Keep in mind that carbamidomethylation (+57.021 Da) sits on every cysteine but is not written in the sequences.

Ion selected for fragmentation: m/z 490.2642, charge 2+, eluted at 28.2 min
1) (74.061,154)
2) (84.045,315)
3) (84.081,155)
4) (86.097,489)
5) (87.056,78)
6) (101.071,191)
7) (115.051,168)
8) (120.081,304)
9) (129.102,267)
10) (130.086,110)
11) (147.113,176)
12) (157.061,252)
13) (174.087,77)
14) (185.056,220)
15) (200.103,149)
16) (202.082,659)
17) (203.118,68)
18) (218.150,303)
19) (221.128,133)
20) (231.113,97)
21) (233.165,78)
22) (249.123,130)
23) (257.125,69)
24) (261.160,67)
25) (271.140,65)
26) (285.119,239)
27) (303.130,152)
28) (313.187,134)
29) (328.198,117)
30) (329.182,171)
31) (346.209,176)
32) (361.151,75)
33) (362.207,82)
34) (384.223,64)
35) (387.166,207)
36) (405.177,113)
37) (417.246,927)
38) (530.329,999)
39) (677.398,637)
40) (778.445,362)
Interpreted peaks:
147.113  y1 +K
218.150  y2 +A
346.209  y3 +Q
417.246  y4 +A
530.329  y5 +I
677.398  y6 +F
778.445  y7 +T
202.082  b2 +SN
303.130  b3 +T
129.102  y1-H2O
130.086  y1-NH3
328.198  y3-H2O
329.182  y3-NH3
185.056  b2-NH3
285.119  b3-H2O
174.087  a2
200.103  internal-AQ
221.128  internal-TF-CO
231.113  internal-TF-H2O
233.165  internal-FI-CO
249.123  internal-TF
261.160  internal-FI
271.140  internal-AQA
313.187  internal-IAQ
362.207  internal-TFI
384.223  internal-IAQA
74.061  immonium T
84.045  immonium Q-NH3
84.081  immonium K-NH3
86.097  immonium L/I
87.056  immonium N
101.071  immonium Q
120.081  immonium F
Candidate: SNTFIAQAK, confident, 99%
PTMs: none
Elemental formula: C43H70N12O14
Calculated mass: 978.5134 Da
Error: +0.4 ppm
Bonds covered: 7 of 8
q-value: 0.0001
Organism: Schistosoma mansoni
Precursor neutral mass: 978.514 Da

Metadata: The sample was sourced from Schistosoma mansoni. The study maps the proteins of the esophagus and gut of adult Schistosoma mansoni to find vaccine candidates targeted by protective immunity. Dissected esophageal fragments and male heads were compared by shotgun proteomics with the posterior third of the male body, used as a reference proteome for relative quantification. Sample details: material: esophageal fragment; time: adult, 45 days after mouse infection. Peptides were generated by digestion with trypsin.